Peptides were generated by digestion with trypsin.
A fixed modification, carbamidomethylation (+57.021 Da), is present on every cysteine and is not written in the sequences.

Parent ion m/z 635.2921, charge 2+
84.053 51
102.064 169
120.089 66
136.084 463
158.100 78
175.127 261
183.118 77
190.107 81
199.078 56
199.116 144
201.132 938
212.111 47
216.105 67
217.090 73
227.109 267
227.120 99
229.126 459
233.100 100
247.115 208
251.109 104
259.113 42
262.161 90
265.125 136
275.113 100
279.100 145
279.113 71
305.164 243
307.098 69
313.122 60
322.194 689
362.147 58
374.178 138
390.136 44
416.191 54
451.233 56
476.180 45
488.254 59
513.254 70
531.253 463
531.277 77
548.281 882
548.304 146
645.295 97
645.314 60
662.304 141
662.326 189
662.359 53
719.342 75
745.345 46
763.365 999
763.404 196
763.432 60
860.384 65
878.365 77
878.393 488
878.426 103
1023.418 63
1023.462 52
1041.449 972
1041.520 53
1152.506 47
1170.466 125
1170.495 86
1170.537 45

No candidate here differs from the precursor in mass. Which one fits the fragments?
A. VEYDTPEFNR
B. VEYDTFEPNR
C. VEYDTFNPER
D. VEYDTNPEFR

D (VEYDTNPEFR). Looking at matched b and y ions, we get 5 for A, 5 for B, 5 for C and 7 for D.

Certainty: 99%
Peak annotations: 305.164 = y2-NH3 | 374.178 = b3-H2O | 451.233 = y3 | 531.253 = y4-NH3 | 548.281 = y4 | 645.295 = y5-NH3 | 662.326 = y5 | 745.345 = y6-H2O | 763.365 = y6 | 860.384 = y7-H2O | 878.393 = y7 | 1023.462 = y8-H2O | 1041.449 = y8 | 1152.506 = y9-H2O | 1170.495 = y9